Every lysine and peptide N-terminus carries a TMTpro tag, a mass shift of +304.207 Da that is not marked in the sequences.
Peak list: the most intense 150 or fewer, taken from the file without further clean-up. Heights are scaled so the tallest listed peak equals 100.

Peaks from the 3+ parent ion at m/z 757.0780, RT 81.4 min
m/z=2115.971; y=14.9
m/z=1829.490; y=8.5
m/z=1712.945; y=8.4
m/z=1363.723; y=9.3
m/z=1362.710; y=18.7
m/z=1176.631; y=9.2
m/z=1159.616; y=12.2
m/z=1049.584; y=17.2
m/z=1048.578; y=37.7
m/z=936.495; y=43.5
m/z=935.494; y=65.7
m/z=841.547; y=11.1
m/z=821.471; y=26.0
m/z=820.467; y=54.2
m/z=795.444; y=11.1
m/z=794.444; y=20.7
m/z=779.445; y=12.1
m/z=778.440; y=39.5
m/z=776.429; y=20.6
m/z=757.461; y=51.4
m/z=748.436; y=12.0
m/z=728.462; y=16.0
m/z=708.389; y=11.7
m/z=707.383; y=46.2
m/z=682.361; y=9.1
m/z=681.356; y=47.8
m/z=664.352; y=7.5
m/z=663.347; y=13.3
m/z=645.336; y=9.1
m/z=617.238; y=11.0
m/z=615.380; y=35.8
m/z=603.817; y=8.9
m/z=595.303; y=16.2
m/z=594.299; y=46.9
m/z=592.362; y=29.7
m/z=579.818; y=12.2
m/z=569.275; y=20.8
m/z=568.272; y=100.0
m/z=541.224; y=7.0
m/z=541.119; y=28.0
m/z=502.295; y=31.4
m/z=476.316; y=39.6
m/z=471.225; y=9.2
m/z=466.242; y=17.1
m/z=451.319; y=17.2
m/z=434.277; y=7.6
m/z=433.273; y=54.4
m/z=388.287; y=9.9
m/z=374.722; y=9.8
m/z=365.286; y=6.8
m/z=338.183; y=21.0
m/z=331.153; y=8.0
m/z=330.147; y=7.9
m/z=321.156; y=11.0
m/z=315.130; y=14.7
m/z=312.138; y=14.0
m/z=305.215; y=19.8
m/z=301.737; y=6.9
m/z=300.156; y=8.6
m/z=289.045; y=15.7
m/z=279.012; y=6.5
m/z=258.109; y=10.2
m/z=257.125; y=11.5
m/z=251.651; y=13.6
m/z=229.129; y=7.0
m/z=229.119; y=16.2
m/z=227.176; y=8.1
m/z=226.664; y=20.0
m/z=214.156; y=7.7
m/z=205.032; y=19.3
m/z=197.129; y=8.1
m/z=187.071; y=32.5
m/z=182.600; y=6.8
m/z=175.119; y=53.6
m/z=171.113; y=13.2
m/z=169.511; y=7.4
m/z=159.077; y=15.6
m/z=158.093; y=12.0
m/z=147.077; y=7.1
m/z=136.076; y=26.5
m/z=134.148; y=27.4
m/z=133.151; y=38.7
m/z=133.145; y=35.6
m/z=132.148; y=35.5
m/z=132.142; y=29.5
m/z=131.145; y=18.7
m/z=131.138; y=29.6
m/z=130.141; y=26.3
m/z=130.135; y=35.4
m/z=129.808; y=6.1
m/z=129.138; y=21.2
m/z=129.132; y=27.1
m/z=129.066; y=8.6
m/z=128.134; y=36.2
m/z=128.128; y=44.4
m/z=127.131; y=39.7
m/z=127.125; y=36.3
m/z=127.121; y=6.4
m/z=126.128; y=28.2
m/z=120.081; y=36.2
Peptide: QC(+31.99)LILGEQIDLLQQYR
Estimated probability: 0.90
Modified residues: dioxidation on C2
Chemical formula: C93[13C]7H166N24[15N]2O31S
Theoretical neutral mass: 2268.2109 Da
Precursor mass error: +0.6 ppm
Explained intensity: 71%
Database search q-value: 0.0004
Source protein: Structural maintenance of chromosomes flexible hinge domain-containing protein 1 (SMCHD1, A6NHR9)
Peak identities:
126.128 → reporter ion
127.121 → reporter ion
127.125 → reporter ion
127.131 → reporter ion
128.128 → reporter ion
128.134 → reporter ion
129.132 → reporter ion
129.138 → reporter ion
130.135 → reporter ion
130.141 → reporter ion
131.138 → reporter ion
131.145 → reporter ion
132.142 → reporter ion
132.148 → reporter ion
133.145 → reporter ion
133.151 → reporter ion
134.148 → reporter ion
136.076 → immonium Y
158.093 → y1-NH3+
159.077 → int GE-CO
171.113 → int LG
175.119 → y1+
187.071 → int GE
227.176 → int LI
229.119 → int ID
229.129 → int QQ-CO
257.125 → int QQ
258.109 → int EQ
300.156 → int LGE
305.215 → intact tag
315.130 → int GEQ
321.156 → y2-NH3+
338.183 → y2+
433.273 → b1+
434.277 → b1+ M+1
466.242 → y3+
568.272 → b2+
569.275 → b2+ M+1
579.818 → y9-H2O++
594.299 → y4+
595.303 → y4+ M+1
663.347 → b3-H2O+
664.352 → b3-H2O+ M+1
681.356 → b3+
682.361 → b3+ M+1
707.383 → y5+
708.389 → y5+ M+1
776.429 → b4-H2O+
794.444 → b4+
795.444 → b4+ M+1
820.467 → y6+
821.471 → y6+ M+1
935.494 → y7+
936.495 → y7+ M+1
1048.578 → y8+
1049.584 → y8+ M+1
1159.616 → y9-NH3+
1176.631 → y9+
1362.710 → y11+
1363.723 → y11+ M+1

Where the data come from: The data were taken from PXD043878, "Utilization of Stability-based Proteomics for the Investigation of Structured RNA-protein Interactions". The specimen is from Homo sapiens. Sample conditions: strain: LNCaP; material: nuclear lysate. Enzymatic digestion was performed using trypsin. Setup: Orbitrap Exploris 480, HCD.